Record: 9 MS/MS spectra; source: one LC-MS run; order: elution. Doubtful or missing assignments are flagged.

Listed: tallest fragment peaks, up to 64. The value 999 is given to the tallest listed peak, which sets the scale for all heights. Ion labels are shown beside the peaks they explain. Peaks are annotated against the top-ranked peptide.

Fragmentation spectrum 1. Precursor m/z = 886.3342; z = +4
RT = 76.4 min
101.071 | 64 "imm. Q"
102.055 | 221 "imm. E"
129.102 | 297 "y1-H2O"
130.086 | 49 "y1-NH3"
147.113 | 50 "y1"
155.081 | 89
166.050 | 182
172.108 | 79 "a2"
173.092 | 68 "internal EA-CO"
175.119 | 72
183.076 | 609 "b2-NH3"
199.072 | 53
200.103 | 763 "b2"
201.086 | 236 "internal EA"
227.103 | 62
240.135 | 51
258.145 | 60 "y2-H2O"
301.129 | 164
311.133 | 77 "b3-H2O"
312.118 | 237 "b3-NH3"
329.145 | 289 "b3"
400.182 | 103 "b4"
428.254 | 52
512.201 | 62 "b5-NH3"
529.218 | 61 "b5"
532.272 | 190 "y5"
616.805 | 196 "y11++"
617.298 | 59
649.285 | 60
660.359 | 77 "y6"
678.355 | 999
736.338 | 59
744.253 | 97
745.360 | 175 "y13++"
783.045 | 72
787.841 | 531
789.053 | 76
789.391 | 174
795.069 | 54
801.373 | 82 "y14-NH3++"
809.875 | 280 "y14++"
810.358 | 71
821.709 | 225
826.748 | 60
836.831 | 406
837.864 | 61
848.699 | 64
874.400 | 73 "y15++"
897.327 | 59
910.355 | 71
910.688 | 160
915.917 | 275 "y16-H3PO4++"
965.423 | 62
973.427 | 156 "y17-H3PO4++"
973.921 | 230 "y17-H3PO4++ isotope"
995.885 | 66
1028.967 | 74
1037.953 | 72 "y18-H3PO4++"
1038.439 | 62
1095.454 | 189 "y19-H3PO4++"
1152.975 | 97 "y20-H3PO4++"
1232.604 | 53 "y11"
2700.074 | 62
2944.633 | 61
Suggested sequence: AQEAEAQS(+79.97)EDDDEDT(+79.97)EEEQGEEKEKGAQEK at M+1
Posterior probability: 90%
Other contenders: AQEAEAQ(+0.98)S(+79.97)EDDDEDT(+79.97)EEEQGEEKEKGAQEK (5%)
The 1 Da shift has two readings: isotope or deamidation.

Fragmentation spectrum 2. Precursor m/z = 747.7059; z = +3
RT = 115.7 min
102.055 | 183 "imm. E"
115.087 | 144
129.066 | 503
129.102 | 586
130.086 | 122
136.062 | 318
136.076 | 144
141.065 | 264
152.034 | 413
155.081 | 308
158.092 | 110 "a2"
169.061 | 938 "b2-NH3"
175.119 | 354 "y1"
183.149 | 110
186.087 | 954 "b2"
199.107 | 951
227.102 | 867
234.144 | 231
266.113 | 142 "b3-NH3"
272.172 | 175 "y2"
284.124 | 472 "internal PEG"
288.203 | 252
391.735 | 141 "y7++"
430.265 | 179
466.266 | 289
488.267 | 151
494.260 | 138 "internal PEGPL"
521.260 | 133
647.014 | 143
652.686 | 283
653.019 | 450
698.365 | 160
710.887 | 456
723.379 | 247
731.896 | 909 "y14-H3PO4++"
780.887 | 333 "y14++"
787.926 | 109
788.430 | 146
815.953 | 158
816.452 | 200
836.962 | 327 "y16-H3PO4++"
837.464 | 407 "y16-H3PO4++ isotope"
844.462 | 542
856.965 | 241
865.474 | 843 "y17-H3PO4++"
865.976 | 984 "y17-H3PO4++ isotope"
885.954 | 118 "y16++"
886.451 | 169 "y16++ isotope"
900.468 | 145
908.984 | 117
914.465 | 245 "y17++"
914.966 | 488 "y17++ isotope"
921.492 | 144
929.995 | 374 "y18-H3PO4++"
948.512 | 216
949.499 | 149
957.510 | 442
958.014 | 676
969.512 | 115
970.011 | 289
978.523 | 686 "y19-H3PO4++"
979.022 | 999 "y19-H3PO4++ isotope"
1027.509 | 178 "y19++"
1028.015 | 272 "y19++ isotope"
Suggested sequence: GQPEGPLPSSSPRS(+79.97)PSGLRPR at M+2
Posterior probability: 55%
Other contenders: GQPEGPLPSSS(+79.97)PRSPSGLRPR at M+2 (15%); GQPEGPLPSS(+79.97)SPRSPSGLRPR at M+2 (10%); GQPEGPLPS(+79.97)SSPRSPSGLRPR at M+2 (5%)
These differ only in where the modification sits.

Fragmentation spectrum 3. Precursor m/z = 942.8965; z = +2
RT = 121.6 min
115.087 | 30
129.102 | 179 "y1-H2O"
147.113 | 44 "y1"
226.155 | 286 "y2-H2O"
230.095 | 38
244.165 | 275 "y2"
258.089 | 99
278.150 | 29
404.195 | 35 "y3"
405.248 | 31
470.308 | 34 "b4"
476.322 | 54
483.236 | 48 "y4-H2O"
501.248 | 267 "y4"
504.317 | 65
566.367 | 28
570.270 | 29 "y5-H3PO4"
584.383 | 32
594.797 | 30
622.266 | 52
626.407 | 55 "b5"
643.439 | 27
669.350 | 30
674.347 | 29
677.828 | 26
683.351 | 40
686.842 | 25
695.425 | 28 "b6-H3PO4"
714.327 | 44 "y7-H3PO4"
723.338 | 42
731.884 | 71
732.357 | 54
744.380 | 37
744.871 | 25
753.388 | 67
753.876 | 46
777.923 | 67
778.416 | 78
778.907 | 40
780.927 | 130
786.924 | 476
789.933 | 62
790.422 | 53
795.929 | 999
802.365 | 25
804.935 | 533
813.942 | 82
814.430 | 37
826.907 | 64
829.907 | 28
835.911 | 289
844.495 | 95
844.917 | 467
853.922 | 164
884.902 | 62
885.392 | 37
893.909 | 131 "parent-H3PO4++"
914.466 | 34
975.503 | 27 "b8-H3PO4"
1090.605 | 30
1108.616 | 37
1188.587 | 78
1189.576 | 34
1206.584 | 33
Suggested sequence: LSLRRS(+79.97)LS(+79.97)GSS(+79.97)PC(+57.02)PK
Posterior probability: 65%
Other contenders: LSLRRS(+79.97)LS(+79.97)GS(+79.97)SPC(+57.02)PK (10%); LSLRRS(+79.97)LSGS(+79.97)S(+79.97)PC(+57.02)PK (5%)
These differ only in where the modification sits.

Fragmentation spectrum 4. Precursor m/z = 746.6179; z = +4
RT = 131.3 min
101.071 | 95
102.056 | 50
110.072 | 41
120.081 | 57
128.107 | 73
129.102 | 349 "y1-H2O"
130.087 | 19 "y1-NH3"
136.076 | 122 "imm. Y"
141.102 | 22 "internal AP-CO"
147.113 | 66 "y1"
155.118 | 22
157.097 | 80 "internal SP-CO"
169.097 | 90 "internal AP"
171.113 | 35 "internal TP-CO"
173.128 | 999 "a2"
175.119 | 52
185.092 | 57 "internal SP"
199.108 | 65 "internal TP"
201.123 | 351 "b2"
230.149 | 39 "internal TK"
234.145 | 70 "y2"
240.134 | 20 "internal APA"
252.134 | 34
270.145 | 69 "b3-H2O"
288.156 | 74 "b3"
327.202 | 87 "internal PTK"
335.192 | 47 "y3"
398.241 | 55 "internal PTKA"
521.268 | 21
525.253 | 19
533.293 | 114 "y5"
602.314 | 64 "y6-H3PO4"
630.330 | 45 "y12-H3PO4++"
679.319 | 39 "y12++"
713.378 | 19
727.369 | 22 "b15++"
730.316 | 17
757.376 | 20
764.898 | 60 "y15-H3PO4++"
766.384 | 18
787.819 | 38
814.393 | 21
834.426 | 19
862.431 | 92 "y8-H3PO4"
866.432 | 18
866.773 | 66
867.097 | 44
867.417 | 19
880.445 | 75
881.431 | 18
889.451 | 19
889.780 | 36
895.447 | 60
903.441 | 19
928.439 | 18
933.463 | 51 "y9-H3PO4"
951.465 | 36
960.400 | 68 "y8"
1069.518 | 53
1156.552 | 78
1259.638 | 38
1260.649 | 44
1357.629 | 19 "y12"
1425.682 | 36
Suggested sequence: TVSPSTIRDGPSSAPATPTKAPYS(+79.97)PTTSK at M+1
Posterior probability: 90%

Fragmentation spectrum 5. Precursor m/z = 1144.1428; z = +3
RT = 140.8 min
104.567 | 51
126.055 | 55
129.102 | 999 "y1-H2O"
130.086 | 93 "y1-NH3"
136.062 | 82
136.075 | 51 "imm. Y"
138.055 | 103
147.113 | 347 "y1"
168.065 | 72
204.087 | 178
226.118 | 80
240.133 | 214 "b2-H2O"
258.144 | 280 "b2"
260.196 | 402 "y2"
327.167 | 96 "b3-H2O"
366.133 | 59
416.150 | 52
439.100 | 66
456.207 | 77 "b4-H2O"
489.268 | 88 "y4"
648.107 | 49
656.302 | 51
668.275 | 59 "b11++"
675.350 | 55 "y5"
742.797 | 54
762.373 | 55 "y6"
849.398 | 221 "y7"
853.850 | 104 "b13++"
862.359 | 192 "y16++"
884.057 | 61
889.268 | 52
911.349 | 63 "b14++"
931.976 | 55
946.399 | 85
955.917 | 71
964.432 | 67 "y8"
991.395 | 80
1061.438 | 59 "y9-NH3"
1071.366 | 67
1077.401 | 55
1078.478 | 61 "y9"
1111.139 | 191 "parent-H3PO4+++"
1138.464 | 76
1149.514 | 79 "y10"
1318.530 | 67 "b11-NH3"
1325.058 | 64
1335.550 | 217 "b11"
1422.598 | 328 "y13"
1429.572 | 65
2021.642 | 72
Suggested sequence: KESETQC(+57.02)QTENKY(+79.97)DSVSGEANDSSWNDIK at M+1
Posterior probability: 35%
Other contenders: KES(+79.97)ETQC(+57.02)QTENKYDSVSGEANDSSWNDIK at M+1 (35%); KESETQC(+57.02)QTENKYDS(+79.97)VSGEANDSSWNDIK at M+1 (15%); KESET(+79.97)QC(+57.02)QTENKYDSVSGEANDSSWNDIK at M+1 (5%)
These differ only in where the modification sits.

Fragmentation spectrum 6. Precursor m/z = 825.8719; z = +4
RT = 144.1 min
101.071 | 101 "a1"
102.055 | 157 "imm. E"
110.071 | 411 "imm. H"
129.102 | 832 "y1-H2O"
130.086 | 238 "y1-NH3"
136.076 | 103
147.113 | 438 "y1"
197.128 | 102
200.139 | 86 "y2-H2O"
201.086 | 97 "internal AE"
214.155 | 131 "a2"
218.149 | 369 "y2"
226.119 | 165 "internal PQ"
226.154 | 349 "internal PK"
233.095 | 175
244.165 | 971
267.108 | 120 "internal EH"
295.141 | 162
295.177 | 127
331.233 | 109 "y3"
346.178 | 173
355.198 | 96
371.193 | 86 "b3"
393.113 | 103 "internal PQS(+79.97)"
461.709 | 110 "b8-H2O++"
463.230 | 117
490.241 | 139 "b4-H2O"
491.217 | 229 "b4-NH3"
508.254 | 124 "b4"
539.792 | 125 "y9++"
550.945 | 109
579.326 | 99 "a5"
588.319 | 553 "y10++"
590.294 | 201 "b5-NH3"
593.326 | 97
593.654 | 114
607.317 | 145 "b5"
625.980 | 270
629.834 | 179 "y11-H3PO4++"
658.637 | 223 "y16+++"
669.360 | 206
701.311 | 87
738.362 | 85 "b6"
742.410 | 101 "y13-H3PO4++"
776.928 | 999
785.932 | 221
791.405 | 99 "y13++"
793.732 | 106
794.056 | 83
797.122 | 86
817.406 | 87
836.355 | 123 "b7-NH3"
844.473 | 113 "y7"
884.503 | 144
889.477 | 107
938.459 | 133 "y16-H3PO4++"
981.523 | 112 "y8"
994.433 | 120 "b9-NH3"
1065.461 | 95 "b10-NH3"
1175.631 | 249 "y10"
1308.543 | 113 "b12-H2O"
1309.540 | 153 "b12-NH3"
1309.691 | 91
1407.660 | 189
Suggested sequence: QLEHVMDSAAEDPQS(+79.97)PKT(+79.97)PPHFQTHLAK at M+1
Posterior probability: 95%

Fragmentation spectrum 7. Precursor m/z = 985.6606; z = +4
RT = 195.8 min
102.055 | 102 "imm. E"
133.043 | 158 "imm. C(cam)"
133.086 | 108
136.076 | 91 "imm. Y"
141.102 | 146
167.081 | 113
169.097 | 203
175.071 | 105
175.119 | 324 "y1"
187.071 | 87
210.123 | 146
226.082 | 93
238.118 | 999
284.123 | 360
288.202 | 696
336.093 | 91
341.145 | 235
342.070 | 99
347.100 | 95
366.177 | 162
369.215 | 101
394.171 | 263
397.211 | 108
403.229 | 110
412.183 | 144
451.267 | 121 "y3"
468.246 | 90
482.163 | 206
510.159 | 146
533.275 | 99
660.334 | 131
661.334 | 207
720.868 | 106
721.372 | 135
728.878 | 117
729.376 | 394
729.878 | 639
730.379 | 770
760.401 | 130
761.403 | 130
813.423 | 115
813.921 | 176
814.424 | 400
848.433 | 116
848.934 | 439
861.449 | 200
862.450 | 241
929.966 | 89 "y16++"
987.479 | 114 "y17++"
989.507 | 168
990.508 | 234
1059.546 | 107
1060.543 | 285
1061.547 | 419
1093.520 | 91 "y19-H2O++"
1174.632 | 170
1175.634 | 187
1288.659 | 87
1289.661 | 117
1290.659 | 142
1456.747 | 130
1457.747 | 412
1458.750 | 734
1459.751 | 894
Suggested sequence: DGS(+79.97)TEDTASSLC(+57.02)GEEDTEDEELEAAASHLNKDLYR at M+2
Posterior probability: 15%
Other contenders: DGSTEDTAS(+79.97)SLC(+57.02)GEEDTEDEELEAAASHLNKDLYR at M+2 (10%); DGSTEDTASSLC(+57.02)GEEDT(+79.97)EDEELEAAASHLNKDLYR at M+2 (10%); DGSTEDTASS(+79.97)LC(+57.02)GEEDTEDEELEAAASHLNKDLYR at M+2 (10%)
These differ only in where the modification sits.

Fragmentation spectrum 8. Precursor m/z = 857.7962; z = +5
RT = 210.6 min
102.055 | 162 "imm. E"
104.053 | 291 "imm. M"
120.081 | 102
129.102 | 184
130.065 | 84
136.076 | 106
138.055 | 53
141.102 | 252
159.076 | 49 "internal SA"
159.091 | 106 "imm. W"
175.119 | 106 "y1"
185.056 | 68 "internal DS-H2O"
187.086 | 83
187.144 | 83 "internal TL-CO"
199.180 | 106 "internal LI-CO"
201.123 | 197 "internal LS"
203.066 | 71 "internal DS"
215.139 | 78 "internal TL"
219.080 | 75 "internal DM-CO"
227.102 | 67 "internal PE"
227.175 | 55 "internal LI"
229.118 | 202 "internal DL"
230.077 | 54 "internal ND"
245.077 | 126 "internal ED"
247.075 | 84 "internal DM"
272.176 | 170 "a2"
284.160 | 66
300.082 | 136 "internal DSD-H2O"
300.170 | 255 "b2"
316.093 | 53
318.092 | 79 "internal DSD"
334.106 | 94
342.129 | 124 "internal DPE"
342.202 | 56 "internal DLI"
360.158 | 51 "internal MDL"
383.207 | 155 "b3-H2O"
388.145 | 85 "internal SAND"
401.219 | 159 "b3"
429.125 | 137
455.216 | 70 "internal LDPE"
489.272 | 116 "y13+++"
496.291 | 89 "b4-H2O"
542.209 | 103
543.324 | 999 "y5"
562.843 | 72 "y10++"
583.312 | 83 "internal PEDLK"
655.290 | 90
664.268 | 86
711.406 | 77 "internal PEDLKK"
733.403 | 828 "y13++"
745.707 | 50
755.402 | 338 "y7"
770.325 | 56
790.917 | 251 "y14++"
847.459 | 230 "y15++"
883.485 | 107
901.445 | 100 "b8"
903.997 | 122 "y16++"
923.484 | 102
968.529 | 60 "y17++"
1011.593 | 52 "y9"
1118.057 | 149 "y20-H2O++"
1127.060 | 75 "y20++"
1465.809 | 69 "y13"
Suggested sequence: LWTLSANDMEDDS(+79.97)MDLIDSDELLDPEDLKKPDPASLR at M+2
Posterior probability: 45%
Other contenders: LWTLSANDMEDDSMDLIDS(+79.97)DELLDPEDLKKPDPASLR at M+2 (40%)
These differ only in where the modification sits.

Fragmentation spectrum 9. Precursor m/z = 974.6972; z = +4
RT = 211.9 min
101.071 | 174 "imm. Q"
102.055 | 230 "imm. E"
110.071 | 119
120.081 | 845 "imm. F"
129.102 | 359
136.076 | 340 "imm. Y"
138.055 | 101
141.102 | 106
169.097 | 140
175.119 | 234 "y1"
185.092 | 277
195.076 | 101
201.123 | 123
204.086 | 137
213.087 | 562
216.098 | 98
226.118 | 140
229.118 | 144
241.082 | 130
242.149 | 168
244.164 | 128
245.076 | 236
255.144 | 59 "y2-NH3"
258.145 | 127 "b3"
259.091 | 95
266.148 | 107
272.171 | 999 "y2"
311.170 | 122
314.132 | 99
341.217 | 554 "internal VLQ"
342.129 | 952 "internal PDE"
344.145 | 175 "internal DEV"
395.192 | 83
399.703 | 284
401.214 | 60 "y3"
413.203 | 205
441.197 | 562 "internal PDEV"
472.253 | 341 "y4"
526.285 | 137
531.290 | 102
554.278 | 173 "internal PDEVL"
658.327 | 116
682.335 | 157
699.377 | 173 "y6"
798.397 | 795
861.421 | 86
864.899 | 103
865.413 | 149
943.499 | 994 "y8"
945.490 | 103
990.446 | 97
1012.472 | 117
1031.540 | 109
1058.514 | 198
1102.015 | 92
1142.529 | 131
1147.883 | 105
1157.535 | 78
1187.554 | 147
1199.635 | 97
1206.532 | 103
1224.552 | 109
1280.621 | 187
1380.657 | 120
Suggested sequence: SGIPDEVLQS(+79.97)ILDQYSNKS(+79.97)ESQKEDPFNIAEPR at M+2
Posterior probability: 25%
Other contenders: SGIPDEVLQS(+79.97)ILDQYSNKSES(+79.97)QKEDPFNIAEPR at M+2 (15%); SGIPDEVLQSILDQYS(+79.97)NKS(+79.97)ESQKEDPFNIAEPR at M+2 (10%); SGIPDEVLQS(+79.97)ILDQYS(+79.97)NKSESQKEDPFNIAEPR at M+2 (10%)
These differ only in where the modification sits.

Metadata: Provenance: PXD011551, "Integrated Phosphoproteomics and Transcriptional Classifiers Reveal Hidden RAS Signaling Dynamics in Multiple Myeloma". The specimen is from Homo sapiens. Phosphoproteomics of human multiple myeloma cell lines to study RAS-related signaling. Here two lines, MM.1S and AMO-1, are profiled in three biological replicates each, label-free. Cells lysed in guanidine HCl, trypsin digested, desalted on C18, phosphopeptides enriched by Fe3+-IMAC; nanoLC 3.5 h gradient on C18, Q Exactive Plus, data-dependent HCD, label-free. Conditions of this sample: health: multiple myeloma; strain: AMO-1; extract: phosphopeptide enrichment (Fe3+-IMAC). Protease for the digest: trypsin. Instrument used: Q Exactive Plus. Fragmentation used: HCD.